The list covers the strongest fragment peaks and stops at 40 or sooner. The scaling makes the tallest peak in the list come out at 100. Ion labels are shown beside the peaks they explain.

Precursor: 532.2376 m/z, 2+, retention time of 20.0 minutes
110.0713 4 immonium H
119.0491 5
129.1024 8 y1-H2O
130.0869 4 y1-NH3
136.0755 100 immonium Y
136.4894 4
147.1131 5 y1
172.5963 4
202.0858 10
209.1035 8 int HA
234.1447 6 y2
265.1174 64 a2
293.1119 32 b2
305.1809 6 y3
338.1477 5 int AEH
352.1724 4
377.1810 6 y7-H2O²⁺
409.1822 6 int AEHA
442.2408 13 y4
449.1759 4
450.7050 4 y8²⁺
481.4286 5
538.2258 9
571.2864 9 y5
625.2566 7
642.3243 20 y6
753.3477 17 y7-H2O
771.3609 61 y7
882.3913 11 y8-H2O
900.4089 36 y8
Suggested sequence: YEEAEHASK (prob. 99%)
Theoretical neutral mass: 1062.4618 Da
Backbone bonds with an ion: 8 of 8
Precursor neutral mass: 1062.461 Da
Residues the ladder does not order: none

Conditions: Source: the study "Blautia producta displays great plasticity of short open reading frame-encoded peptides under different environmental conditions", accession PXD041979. The sample was sourced from Blautia producta ATCC 27340 = DSM 2950. The sample: strain: DSM 2950; genome: CP039126; material: cells; time: exponential phase; medium: YCFA; extract: low-molecular-weight fraction, basic depletion (ACN/TEAB). Protein cleavage by trypsin. How were the ions fragmented? By HCD.